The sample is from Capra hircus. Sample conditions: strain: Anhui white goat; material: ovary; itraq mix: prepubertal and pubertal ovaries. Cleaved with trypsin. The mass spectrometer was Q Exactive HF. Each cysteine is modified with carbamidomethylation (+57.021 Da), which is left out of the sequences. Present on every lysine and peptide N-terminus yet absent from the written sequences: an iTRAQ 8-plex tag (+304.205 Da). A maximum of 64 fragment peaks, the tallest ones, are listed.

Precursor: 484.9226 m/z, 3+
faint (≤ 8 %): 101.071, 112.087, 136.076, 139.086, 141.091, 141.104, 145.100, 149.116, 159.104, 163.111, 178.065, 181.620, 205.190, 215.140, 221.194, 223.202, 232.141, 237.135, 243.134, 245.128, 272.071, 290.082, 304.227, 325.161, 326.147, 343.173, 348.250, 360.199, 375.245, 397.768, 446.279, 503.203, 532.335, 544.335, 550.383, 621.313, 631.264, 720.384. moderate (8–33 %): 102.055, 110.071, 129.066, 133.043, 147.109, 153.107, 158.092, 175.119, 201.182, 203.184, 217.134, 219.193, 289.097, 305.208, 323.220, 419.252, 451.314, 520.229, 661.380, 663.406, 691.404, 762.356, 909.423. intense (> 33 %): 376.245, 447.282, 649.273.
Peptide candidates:
#1 AAPFLECQGR (prob. 99%)
Modified residues: only the fixed ones
Chemical formula: C56[13C]7H101N18[15N]O18S
Theoretical neutral mass: 1451.7498 Da
Matched intensity: 61%
Backbone bonds with an ion: 9 of 9
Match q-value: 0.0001
Explained peaks: 447.282 = b2, 376.245 = b1, 649.273 = y5, 520.229 = y4, 762.356 = y6, 217.134 = PF-CO internal, 102.055 = Imm-E, 909.423 = y7, 691.404 = b4, 175.119 = y1, 158.092 = y1-NH3, 133.043 = Imm-C(cam), 289.097 = CQ internal, 360.199 = y3, 631.264 = y5-H2O, 232.141 = y2, 348.250 = a1, 245.128 = PF internal, 343.173 = y3-NH3, 101.071 = Imm-Q, 215.140 = LE-CO internal, 272.071 = EC-H2O internal, 503.203 = y4-NH3, 112.087 = Imm-R-NH3, 243.134 = LE internal, 290.082 = EC internal, 544.335 = b3